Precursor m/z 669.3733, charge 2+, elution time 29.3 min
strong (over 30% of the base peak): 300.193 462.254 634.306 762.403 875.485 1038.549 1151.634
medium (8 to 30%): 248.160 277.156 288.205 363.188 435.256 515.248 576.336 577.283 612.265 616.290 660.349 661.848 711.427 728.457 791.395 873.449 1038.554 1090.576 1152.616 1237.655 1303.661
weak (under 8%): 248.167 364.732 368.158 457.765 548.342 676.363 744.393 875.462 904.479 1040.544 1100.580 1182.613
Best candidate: SVIYIKGN(deam)VDTK [98%]
Precursor error: +6.1 ppm
Bonds covered: 9 of 11
Residues the ladder does not order: S1-V2, T11-K12
Annotation: 248.160 is y2 | 363.188 is y3 | 462.254 is y4 | 577.283 is y5 | 634.306 is y6 | 762.403 is y7 | 875.485 is y8 | 1038.549 is y9 | 1151.634 is y10 | 300.193 is b3 | 576.336 is b5 | 1090.576 is b10 | 616.290 is y6-18 | 744.393 is y7-18 | 548.342 is a5 | 277.156 is internal-IY

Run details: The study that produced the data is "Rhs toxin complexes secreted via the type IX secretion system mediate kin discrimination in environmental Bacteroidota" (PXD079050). The sample is from Chryseobacterium nematophagum. Recorded for this sample: material: culture supernatant (secreted proteins); genotype: wild type; time: overnight culture; extract: TCA precipitation. Digested with trypsin. Mass spectrometer: timsTOF HT.